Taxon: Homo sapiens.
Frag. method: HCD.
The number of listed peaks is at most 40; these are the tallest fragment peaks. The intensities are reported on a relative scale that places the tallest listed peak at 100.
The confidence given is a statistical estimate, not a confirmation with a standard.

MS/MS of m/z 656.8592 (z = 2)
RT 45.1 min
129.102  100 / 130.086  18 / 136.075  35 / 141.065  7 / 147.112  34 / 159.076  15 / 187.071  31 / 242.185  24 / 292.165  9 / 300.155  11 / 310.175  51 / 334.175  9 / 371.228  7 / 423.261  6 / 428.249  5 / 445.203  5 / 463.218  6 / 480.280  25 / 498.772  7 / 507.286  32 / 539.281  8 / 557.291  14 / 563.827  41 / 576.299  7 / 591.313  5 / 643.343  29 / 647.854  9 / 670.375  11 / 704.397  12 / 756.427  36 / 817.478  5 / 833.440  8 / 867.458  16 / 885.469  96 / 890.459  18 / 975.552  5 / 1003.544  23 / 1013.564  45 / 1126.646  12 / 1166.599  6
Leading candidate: GELKELYGLYK
Probability: 99%
PTMs: none; Monoisotopic mass: 1311.7075 Da; Error: -2.7 ppm; Explained intensity: 95%; Bonds covered: 9 of 10; Residues whose order the peaks leave open: G1-E2
Peak identities: 147.112 y1 +K | 310.175 y2 +Y | 423.261 y3 +L | 480.280 y4 +G | 643.343 y5 +Y | 756.427 y6 +L | 885.469 y7 +E | 1013.564 y8 +K | 507.286 y8^2 | 1126.646 y9 +L | 563.827 y9^2 | 187.071 b2 +GE | 300.155 b3 +L | 428.249 b4 +K | 557.291 b5 +E | 670.375 b6 +L | 833.440 b7 +Y | 890.459 b8 +G | 1003.544 b9 +L | 1166.599 b10 +Y | 129.102 y1-H2O | 130.086 y1-NH3 | 292.165 y2-H2O | 867.458 y7-H2O | 498.772 y8-NH3^2 | 539.281 b5-H2O | 159.076 a2 | 975.552 a9 | 647.854 precursor-H2O^2 | 242.185 internal LK | 334.175 internal LYG | 371.228 internal ELK | 463.218 internal ELYG | 136.075 immonium Y